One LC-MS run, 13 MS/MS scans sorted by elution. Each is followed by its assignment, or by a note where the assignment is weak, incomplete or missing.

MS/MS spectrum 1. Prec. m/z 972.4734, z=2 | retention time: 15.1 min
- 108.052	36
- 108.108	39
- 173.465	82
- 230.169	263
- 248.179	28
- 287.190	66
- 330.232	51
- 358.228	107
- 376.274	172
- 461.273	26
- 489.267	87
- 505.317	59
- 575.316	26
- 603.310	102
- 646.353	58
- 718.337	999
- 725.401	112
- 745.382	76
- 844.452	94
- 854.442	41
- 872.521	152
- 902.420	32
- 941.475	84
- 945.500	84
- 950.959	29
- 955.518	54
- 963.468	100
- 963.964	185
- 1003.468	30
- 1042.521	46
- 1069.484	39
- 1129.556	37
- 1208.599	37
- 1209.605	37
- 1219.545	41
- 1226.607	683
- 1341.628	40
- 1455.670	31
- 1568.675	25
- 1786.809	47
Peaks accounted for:
376.27 → y1 +K[TMT6plex]
725.40 → y3 +YE[Carbamidomethyl]
854.44 → y4 +E
941.48 → y5 +S
1042.52 → y6 +T
1129.56 → y7 +S
1226.61 → y8 +P
1341.63 → y9 +D
1455.67 → y10 +N
287.19 → b1 +[TMT6plex]-G
358.23 → b2 +A
489.27 → b3 +M
603.31 → b4 +N
718.34 → b5 +D
902.42 → b7 +PS
1003.47 → b8 +T
1219.55 → b10 +SE
1568.68 → b12 +YE[Carbamidomethyl]
1208.60 → y8-H2O
330.23 → a2
461.27 → a3
575.32 → a4
963.47 → prec-H2O^2
963.96 → prec-NH3^2
230.17 → whole tag
1209.61 → y8-H2O+i
Match: [TMT6plex]-GAMNDPSTSEYE[Carbamidomethyl]K[TMT6plex]
Estimated confidence: 0.30
Other possibilities: anything else - 0.70

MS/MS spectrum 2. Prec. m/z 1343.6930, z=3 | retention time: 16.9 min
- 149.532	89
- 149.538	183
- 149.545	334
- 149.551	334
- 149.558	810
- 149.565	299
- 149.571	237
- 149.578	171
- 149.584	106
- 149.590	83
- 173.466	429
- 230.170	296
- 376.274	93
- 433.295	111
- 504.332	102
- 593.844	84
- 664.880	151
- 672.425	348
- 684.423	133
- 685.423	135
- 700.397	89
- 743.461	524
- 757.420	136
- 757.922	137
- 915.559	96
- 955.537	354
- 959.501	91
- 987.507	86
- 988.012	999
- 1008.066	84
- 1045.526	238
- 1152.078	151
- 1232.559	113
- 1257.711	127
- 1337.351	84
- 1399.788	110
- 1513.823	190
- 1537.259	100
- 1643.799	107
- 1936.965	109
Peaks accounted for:
376.27 → y1 +K[TMT6plex]
433.30 → y2 +G
504.33 → y3 +A
672.43 → y5 +PA
743.46 → y6 +A
955.54 → y8 +PD
959.50 → y14^2
988.01 → y15^2 +G
1045.53 → y16^2 +N[Deamidated]
1152.08 → y19^2 +AAA
915.56 → b4
593.84 → b7^2 +AEA
1257.71 → b8 +A
664.88 → b9^2 +A
1399.79 → b10 +A
700.40 → b10^2
1513.82 → b11 +N
757.42 → b11^2
1537.26 → b24^2
1337.35 → prec-H2O^3
230.17 → whole tag
757.92 → b11^2+i
Match: [TMT6plex]-AK[TMT6plex]QEAEAAAANPDAAAN[Deamidated]GTK[TMT6plex]DEEMPDAPAAGK[TMT6plex] at M+1
Estimated confidence: 0.90
Elemental formula: C159[13C]16H283N41[15N]4O60S
Theoretical neutral mass: 4027.0616 Da
Order taken from the database: A1-E4, A5-A7, P12-D13, T19-M24, P25-D26, P28-A29

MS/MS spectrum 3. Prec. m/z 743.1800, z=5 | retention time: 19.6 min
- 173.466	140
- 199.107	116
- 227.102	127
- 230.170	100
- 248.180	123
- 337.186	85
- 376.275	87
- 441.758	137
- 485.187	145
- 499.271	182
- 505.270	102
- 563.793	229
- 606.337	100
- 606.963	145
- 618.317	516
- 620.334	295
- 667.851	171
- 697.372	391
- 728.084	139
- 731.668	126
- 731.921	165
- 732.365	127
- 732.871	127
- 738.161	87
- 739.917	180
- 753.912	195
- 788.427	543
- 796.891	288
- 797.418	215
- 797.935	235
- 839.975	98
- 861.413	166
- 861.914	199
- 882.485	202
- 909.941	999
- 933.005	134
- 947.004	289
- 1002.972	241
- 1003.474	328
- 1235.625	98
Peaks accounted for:
505.27 → y8^2
1235.63 → y10 +PE
618.32 → y10^2
667.85 → y11^2 +V
732.37 → y12^2 +E
796.89 → y13^2 +E
861.41 → y14^2 +E
909.94 → y15^2 +P
606.96 → y15^3
1002.97 → y17^2 +GE
441.76 → b6^2
499.27 → b7^2 +D
563.79 → b8^2 +E
620.33 → b9^2 +I
697.37 → b11^2 +PG
753.91 → b12^2 +L
882.49 → b15^2 +SLG
947.00 → b16^2 +E
788.43 → b13-H2O^2
199.11 → int EP-CO
227.10 → int EP
485.19 → int EPEE
230.17 → whole tag
732.87 → y12^2+i
861.91 → y14^2+i
1003.47 → y17^2+i
Match: [TMT6plex]-RRPGADDEIPGLSLGEPEEEVPEHEFAPRPR at M+1
Estimated confidence: 0.99
Elemental formula: C158[13C]4H253N46[15N]O53
Theoretical neutral mass: 3709.8651 Da
Order taken from the database: R1-D6, P10-G11, S13-L14, P22-E23, H24-R31

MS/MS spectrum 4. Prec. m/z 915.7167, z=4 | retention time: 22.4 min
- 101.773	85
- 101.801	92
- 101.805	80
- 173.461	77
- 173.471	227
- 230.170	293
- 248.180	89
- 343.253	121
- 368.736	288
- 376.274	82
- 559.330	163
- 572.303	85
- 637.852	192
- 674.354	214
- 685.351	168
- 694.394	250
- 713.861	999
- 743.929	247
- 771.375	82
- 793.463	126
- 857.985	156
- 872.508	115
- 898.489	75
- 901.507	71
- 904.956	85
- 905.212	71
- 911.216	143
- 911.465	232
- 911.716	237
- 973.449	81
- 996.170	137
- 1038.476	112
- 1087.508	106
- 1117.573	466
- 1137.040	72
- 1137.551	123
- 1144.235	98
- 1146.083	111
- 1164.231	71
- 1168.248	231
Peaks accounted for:
376.27 → y1 +K[TMT6plex]
572.30 → y6^2
685.35 → y8^2 +PE
713.86 → y9^2 +G
771.38 → y10^2 +D
973.45 → y14^2
1087.51 → y16^2 +VE
1137.04 → y17^2 +V
996.17 → y21^3
343.25 → b1 +[TMT6plex]-L
559.33 → b3 +TD
674.35 → b4 +D
637.85 → b7^2 +NK[TMT6plex]E
694.39 → b8^2 +I
743.93 → b9^2 +V
793.46 → b10^2 +V
857.99 → b11^2 +E
901.51 → b12^2 +S
1117.57 → b16^2
1146.08 → b17^2 +G
911.22 → prec-H2O^4
911.47 → prec-NH3^4
230.17 → whole tag
911.72 → prec-NH3^4+i
1137.55 → y17^2+i
Match: [TMT6plex]-LTDDNK[TMT6plex]EIVVESTSEDGPEYED[Carbamidomethyl]FRK[TMT6plex]
Estimated confidence: 0.35
Other possibilities: [TMT6plex]-LTDDNK[TMT6plex]EIVVESTSEDGPEYE[Carbamidomethyl]DFRK[TMT6plex] - 0.25; anything else - 0.40
The doubt is over which residue is modified.

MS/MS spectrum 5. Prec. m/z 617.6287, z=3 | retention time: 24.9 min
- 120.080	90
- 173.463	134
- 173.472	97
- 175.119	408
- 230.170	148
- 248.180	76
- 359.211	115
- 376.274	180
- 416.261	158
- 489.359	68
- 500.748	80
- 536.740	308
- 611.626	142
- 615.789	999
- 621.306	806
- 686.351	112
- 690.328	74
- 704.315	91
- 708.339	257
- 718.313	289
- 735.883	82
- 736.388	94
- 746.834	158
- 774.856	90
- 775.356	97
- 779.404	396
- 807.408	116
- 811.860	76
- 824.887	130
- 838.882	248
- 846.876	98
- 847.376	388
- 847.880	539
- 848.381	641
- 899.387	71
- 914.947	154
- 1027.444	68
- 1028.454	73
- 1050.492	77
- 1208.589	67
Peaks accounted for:
175.12 → y1 +R
416.26 → y3 +LQ
779.40 → y6 +SFE
615.79 → y10^2
746.83 → y12^2 +FD
359.21 → b1 +[TMT6plex]-E
621.31 → b3 +FD
708.34 → b4 +S
807.41 → b5 +V
899.39 → y7-NH3
1027.44 → y8-NH3
690.33 → b4-H2O
611.63 → prec-H2O^3
120.08 → F immonium
230.17 → whole tag
1028.45 → y8-NH3+i
Match: [TMT6plex]-EFDSVQDSFELQR with a sodium ion in place of a proton (+21.982 Da); the site is not settled
Estimated confidence: 0.90

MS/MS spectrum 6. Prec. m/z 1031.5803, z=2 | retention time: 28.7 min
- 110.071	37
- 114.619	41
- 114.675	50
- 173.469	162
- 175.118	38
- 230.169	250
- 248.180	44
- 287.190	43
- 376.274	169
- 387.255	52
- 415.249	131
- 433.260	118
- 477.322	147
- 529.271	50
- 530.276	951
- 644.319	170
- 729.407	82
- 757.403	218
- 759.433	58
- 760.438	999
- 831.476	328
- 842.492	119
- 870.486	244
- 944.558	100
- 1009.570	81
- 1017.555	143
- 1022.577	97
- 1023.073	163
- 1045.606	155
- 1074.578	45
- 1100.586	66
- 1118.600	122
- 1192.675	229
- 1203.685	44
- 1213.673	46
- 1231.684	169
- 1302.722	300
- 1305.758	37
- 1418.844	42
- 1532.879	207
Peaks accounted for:
376.27 → y1 +K[TMT6plex]
477.32 → y2 +T
760.44 → y5 +PGE
831.48 → y6 +A
944.56 → y7 +L
1045.61 → y8 +T
1192.68 → y9 +F
1305.76 → y10 +I
1418.84 → y11 +L
1532.88 → y12 +N
287.19 → b1 +[TMT6plex]-G
415.25 → b2 +Q
530.28 → b3 +N[Deamidated]
644.32 → b4 +N
757.40 → b5 +L
870.49 → b6 +I
1017.56 → b7 +F
1118.60 → b8 +T
1231.68 → b9 +L
1302.72 → b10 +A
1100.59 → b8-H2O
1213.67 → b9-H2O
387.26 → a2
729.41 → a5
842.49 → a6
1203.69 → a9
1022.58 → prec-H2O^2
1023.07 → prec-NH3^2
230.17 → whole tag
Match: [TMT6plex]-GQN[Deamidated]NLIFTLAPGETK[TMT6plex]
Estimated confidence: 0.98
Elemental formula: C87[13C]8H154N20[15N]2O28
Theoretical neutral mass: 2061.1512 Da
Precursor error: -2.5 ppm
Order taken from the database: P11-E13

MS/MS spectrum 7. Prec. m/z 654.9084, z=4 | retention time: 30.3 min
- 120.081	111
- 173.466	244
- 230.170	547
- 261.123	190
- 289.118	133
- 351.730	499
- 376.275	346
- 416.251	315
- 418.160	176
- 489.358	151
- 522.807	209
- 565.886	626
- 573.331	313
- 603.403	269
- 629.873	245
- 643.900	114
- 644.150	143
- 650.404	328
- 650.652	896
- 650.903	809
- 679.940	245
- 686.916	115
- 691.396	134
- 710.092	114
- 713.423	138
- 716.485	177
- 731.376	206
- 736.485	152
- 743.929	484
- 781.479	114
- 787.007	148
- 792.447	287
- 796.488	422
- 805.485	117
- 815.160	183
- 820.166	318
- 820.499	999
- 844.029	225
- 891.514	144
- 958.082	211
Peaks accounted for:
376.28 → y1 +K[TMT6plex]
489.36 → y2 +L
603.40 → y3 +N
716.49 → y4 +L
679.94 → y7^2 +LD[Carbamidomethyl]K[TMT6plex]
736.49 → y8^2 +L
787.01 → y9^2 +T
844.03 → y10^2 +N
958.08 → y12^2 +EV
351.73 → b2^2 +[TMT6plex]-K[TMT6plex]D
416.25 → b3^2 +E
522.81 → b5^2 +VN
573.33 → b6^2 +T
629.87 → b7^2 +L
710.09 → b12^3
650.40 → prec-H2O^4
650.65 → prec-NH3^4
230.17 → whole tag
650.90 → prec-NH3^4+i
Match: [TMT6plex]-K[TMT6plex]DEVNTLLD[Carbamidomethyl]K[TMT6plex]LNLK[TMT6plex]
Estimated confidence: 0.45
Other possibilities: anything else - 0.55

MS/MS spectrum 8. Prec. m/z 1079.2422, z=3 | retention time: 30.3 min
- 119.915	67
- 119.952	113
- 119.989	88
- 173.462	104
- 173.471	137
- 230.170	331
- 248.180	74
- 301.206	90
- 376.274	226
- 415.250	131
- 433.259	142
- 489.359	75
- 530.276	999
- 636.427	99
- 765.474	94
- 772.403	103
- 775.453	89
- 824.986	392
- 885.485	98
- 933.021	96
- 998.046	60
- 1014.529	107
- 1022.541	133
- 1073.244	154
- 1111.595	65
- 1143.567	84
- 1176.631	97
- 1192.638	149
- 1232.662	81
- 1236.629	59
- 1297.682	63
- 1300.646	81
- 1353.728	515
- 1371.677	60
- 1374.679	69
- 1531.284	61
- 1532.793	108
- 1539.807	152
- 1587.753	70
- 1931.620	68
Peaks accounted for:
376.27 → y1 +K[TMT6plex]
489.36 → y2 +L
636.43 → y3 +F
765.47 → y4 +E
1192.64 → y8
775.45 → y9^2 +K[TMT6plex]
824.99 → y10^2 +V
933.02 → y12^2 +TD
1111.60 → y15^2 +EVE
1232.66 → y17^2 +IE
1353.73 → y19^2 +LE
301.21 → b1 +[TMT6plex]-A
415.25 → b2 +N
530.28 → b3 +N[Deamidated]
772.40 → b5 +LE
885.49 → b6 +I
1014.53 → b7 +E
1143.57 → b8 +E
1371.68 → b10 +VE
1587.75 → b12 +TD
1022.54 → b14^2 +VK[TMT6plex]
1300.65 → b19^2
1073.24 → prec-H2O^3
230.17 → whole tag
Match: [TMT6plex]-ANN[Deamidated]LEIEEVETDVK[TMT6plex]NPSEEFLK[TMT6plex]
Estimated confidence: 0.98
Elemental formula: C134[13C]12H234N29[15N]3O49
Theoretical neutral mass: 3234.7116 Da
Precursor error: -2.1 ppm
Order taken from the database: L4-E5, V9-E10, T11-D12, N15-E18

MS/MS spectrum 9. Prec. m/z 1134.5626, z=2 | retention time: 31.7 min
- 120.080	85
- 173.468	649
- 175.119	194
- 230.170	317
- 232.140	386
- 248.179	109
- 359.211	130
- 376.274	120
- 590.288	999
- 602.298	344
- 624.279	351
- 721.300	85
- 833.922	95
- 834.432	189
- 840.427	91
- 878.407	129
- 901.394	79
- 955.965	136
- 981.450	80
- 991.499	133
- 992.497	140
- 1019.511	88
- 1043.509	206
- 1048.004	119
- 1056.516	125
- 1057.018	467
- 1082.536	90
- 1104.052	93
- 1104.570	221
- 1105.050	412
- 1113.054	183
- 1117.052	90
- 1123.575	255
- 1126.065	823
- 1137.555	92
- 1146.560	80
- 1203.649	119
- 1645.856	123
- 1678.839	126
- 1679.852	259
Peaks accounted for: no assignments
Match: no reliable match

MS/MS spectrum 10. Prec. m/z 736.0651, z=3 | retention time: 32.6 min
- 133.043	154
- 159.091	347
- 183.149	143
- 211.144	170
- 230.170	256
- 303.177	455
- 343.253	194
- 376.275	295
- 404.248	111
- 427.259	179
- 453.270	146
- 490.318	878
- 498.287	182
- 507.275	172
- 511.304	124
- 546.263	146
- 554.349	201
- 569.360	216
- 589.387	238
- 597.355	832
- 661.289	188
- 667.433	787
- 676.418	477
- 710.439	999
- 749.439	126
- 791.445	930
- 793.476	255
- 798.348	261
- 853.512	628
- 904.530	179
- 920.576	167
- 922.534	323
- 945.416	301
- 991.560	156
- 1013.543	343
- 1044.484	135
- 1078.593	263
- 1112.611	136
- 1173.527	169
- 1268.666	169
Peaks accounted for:
303.18 → y2 +QR
546.26 → y4 +QN[Deamidated]
661.29 → y5 +D
798.35 → y6 +H
945.42 → y7 +F
1044.48 → y8 +V
1173.53 → y9 +E
498.29 → b4
597.36 → b5 +V
710.44 → b6 +I
920.58 → b8 +PL
569.36 → a5
453.27 → int PLLE
230.17 → whole tag
Match: [TMT6plex]-GGPGVIPLLEVFHDQN[Deamidated]QR
Estimated confidence: 0.95
Elemental formula: C96[13C]4H157N26[15N]O29
Theoretical neutral mass: 2205.1745 Da
Precursor error: -0.5 ppm
Order taken from the database: G1-G4, P7-L8, Q15-N16, Q17-R18

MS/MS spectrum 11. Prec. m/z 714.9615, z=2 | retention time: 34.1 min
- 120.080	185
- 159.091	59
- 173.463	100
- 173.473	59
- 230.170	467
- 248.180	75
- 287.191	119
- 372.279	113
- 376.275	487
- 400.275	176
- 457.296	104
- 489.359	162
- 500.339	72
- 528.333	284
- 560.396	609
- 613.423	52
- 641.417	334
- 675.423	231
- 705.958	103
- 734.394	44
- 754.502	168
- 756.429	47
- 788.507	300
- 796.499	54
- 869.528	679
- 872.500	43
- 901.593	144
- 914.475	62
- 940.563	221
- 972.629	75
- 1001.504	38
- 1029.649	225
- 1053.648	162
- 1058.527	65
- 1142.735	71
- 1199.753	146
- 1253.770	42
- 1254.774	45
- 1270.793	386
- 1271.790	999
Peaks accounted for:
376.28 → y1 +K[TMT6plex]
489.36 → y2 +L
560.40 → y3 +A
675.42 → y4 +D
788.51 → y5 +I
901.59 → y6 +I
972.63 → y7 +A
1029.65 → y8 +G
1142.74 → y9 +L
287.19 → b1 +[TMT6plex]-G
400.28 → b2 +L
457.30 → b3 +G
528.33 → b4 +A
641.42 → b5 +I
754.50 → b6 +I
869.53 → b7 +D
940.56 → b8 +A
1053.65 → b9 +L
372.28 → a2
500.34 → a4
613.42 → a5
705.96 → prec-H2O^2
230.17 → whole tag
Match: [TMT6plex]-GLGAIIDALK[TMT6plex]
Estimated confidence: 0.99
Elemental formula: C60[13C]8H119N13[15N]2O17
Theoretical neutral mass: 1427.9117 Da
Precursor error: -2.3 ppm
Order taken from the database: none

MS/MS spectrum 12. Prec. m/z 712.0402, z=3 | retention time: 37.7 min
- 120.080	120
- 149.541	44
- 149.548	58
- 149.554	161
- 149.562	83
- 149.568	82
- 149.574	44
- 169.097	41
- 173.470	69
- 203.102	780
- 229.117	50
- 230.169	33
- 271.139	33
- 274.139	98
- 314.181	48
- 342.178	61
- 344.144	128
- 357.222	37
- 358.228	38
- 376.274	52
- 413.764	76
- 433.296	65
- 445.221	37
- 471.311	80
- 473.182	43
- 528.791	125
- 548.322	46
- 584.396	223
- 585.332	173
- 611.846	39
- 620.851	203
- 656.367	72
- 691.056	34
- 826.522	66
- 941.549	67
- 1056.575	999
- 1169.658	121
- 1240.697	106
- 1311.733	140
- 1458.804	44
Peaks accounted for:
203.10 → y2 +PS
274.14 → y3 +A
358.23 → b1 +[TMT6plex]-Q
471.31 → b2 +L
584.40 → b3 +L
826.52 → b5 +EL
941.55 → b6 +D
1056.58 → b7 +D
1169.66 → b8 +L
1240.70 → b9 +A
1311.73 → b10 +A
1458.80 → b11 +F
169.10 → int AP
229.12 → int LD
271.14 → int GGGV
344.14 → int LDD
120.08 → F immonium
230.17 → whole tag
Match: [TMT6plex]-QLLELDDLAAFMGGGVAPS at M+1
Estimated confidence: 0.99
Elemental formula: C92[13C]4H154N21[15N]O30S
Theoretical neutral mass: 2132.1026 Da
Order taken from the database: E4-L5, M12-V16, P18-S19

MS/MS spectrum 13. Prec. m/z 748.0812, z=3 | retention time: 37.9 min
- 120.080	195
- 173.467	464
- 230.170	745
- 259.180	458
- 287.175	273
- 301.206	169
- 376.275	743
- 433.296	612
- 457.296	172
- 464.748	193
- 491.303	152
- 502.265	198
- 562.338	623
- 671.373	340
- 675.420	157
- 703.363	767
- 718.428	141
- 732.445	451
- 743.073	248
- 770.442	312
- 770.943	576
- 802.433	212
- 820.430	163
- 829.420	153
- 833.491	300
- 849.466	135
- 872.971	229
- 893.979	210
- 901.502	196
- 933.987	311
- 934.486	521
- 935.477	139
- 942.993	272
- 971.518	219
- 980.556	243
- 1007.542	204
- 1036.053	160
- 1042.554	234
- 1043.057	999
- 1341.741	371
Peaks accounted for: no assignments
Match: no reliable match

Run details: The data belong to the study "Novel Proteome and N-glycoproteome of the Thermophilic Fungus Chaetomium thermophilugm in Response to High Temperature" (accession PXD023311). This sample is of Thermochaetoides thermophila origin. Experimental condition: strain: CGMCC 3.17990; material: mycelium; medium: CCM medium; time: 3 days growth; temperature: 30, 50 and 55 °C mixed in one TMT set; fraction: 4. Peptides were generated by digestion with trypsin. Fragmentation was carried out by HCD, with Q Exactive Plus as the instrument.